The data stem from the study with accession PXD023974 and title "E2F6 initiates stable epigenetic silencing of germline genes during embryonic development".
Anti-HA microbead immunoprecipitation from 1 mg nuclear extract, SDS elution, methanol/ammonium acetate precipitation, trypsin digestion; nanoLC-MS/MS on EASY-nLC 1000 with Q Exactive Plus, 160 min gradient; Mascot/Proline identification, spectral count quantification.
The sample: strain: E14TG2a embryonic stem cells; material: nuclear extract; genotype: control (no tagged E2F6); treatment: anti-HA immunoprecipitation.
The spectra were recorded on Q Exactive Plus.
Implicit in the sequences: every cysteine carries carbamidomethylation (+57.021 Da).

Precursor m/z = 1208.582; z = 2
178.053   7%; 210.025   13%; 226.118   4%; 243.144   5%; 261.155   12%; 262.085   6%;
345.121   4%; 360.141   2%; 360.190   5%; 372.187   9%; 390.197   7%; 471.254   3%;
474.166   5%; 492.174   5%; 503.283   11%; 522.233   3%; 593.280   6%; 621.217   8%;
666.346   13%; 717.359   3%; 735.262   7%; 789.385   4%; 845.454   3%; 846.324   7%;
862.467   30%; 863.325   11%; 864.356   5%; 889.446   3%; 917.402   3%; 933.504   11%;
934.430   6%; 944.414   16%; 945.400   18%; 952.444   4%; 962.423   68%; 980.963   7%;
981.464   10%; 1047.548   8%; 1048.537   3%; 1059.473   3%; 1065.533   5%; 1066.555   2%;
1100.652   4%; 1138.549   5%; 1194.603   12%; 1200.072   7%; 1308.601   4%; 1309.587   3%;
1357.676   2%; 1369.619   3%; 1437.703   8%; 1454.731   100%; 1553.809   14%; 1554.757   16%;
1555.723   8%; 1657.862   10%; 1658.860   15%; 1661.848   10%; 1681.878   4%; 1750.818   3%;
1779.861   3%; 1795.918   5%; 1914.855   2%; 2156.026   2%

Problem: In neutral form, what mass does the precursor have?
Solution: The m/z less the proton mass (1.00728), all multiplied by 2, is 2415.149 Da.

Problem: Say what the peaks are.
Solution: 1454.731 (y12) | 962.423 (b8) | 862.467 (y7) | 945.400 (b8-NH3) | 944.414 (b8-H2O) | 1553.809 (y13) | 666.346 (y5) | 1194.603 (y10) | 261.155 (y2) | 503.283 (y4) | 933.504 (y8) | 372.187 (y3-H2O) | 621.217 (b5) | 1437.703 (y12-NH3) | 1047.548 (y9) | 1200.072 (prec-NH3^2) | 735.262 (b6) | 390.197 (y3) | 846.324 (b7-NH3) | 934.430 (a8) | 593.280 (int. PYFNA) | 262.085 (b2) | 492.174 (b4) | 243.144 (y2-H2O) | 360.190 (int. VPY) | 1795.918 (y15) | 474.166 (b4-H2O) | 345.121 (b3-H2O) | 1681.878 (y14) | 522.233 (int. PYFN) | 1048.537 (y9 isotope) | 1369.619 (b11) | 471.254 (int. ENKV) | 1750.818 (b15) | 1059.473 (b9) | 360.141 (int. TEE) | 1357.676 (y11) | 2156.026 (b18)

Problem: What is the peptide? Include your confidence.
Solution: CTTEENKVPYFNAPVYLENK
Estimated confidence: 99%
Other possibilities: -